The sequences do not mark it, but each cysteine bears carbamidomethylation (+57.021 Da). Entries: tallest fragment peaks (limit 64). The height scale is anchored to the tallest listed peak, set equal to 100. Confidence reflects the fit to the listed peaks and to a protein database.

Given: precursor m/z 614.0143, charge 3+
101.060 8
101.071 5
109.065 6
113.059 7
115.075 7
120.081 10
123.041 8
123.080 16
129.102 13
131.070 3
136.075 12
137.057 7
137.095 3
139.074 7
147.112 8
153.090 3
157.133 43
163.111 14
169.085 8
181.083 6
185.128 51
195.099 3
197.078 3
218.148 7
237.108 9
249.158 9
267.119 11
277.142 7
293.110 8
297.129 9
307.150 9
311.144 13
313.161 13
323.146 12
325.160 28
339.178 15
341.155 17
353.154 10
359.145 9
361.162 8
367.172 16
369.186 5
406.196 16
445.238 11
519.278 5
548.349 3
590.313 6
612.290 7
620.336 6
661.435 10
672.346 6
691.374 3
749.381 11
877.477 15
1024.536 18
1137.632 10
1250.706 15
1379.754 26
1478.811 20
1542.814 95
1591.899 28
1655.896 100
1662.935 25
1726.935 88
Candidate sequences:
1) IAIYELLFKEGVM[Oxidation]VAK (firm, 99%)
Explained intensity: 64% | Cleavages seen: 12 of 15 | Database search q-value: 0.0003 | Neutral mass: 1839.021 Da | Stretches of unproven order: G11-V14
Fragment matches: 120.081 (F immonium), 129.102 (y1-H2O), 136.075 (Y immonium), 147.112 (y1), 157.133 (a2), 185.128 (b2), 218.148 (y2), 293.110 (internal-YE), 406.196 (internal-IYE), 519.278 (internal-IYEL), 590.313 (b5), 620.336 (y6), 749.381 (y7), 877.477 (y8), 1024.536 (y9), 1137.632 (y10), 1250.706 (y11), 1379.754 (y12), 1478.811 (y13-CH4SO), 1542.814 (y13), 1591.899 (y14-CH4SO), 1655.896 (y14), 1662.935 (y15-CH4SO), 1726.935 (y15)

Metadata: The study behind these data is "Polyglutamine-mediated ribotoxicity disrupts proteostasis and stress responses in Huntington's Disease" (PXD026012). Species listed for the study: Homo sapiens and Mus musculus. Experimental condition: method: HCD, Orbitrap MS/MS peak list (MaxQuant). Digestion enzyme: trypsin. Charge deconvolution was applied to those fragments whose charge was readable.